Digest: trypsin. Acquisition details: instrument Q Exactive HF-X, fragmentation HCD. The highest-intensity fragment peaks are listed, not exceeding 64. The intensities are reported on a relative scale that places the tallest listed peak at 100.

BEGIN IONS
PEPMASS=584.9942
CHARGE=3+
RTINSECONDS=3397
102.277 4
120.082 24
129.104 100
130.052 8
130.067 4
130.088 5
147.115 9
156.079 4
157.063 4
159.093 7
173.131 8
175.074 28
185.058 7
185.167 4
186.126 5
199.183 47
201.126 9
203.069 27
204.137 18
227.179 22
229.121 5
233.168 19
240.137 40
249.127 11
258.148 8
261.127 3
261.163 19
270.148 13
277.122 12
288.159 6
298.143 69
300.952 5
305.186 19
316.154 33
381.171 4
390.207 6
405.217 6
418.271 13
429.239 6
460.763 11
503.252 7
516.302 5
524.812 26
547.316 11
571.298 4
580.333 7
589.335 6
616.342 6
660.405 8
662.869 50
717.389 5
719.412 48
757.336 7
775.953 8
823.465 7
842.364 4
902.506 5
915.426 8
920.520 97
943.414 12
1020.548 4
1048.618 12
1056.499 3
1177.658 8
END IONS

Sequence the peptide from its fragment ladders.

Precursor at m/z 584.9942 and 3+, hence neutral mass 1751.961 Da.

y-ion ladder, read starting at the C-terminus, from H2O plus a proton (19.018):
y1 147.115: +128.097 = K
y2 204.137: +57.022 = G
y3 305.186: +101.049 = T
y4 418.271: +113.085 = L/I
y5 547.316: +129.045 = E
y6 660.405: +113.089 = L/I
y7 823.465: +163.060 = Y
y8 920.520: +97.055 = P
y9 1048.618: +128.098 = K
y10 1177.658: +129.040 = E
Last y ion to whole peptide (MH+): 575.31 = an unresolved gap

The b ions, taken from the N-terminus, build up from a proton (1.007):
b2 203.069: +202.062 = a gap that may be A + M, or C + V, or D + S (this step gives no order)
b3 316.154: +113.085 = L/I
b4 429.239: +113.085 = L/I

The complement of y 1177.658 lies 147.08 from b 429.239: F

The steps fix <202.062>LLFEKPYLELTGK, where a mass stands for residues that they leave open. Read L as L or I.

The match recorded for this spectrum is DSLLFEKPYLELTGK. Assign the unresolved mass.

202.062 Da is DS, whose residues add up to 202.059.
Whole peptide: calculated 1751.935 Da, measured 1751.961.

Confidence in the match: high, 99%
Annotation: 147.12 y1, 204.14 y2, 305.19 y3, 418.27 y4, 547.32 y5, 660.41 y6, 823.47 y7, 920.52 y8, 460.76 y8²⁺, 1048.62 y9, 524.81 y9²⁺, 1177.66 y10, 589.34 y10²⁺, 662.87 y11²⁺, 719.41 y12²⁺, 775.95 y13²⁺, 203.07 b2, 316.15 b3, 429.24 b4, 129.10 y1-H2O, 130.09 y1-NH3, 186.13 y2-H2O, 201.13 y4-NH3²⁺, 902.51 y8-H2O, 516.30 y9-NH3²⁺, 580.33 y10-H2O²⁺, 185.06 b2-H2O, 298.14 b3-H2O, 175.07 a2, 288.16 a3, 199.18 int(LL-CO), 227.18 int(LL), 233.17 int(LF-CO), 240.14 int(EK-H2O), 249.13 int(FE-CO), 258.15 int(EK), 261.13 int(PY), 261.16 int(LF), 277.12 int(FE), 390.21 int(LFE), 405.22 int(FEK), 616.34 int(PYLEL), 717.39 int(PYLELT), 120.08 F immonium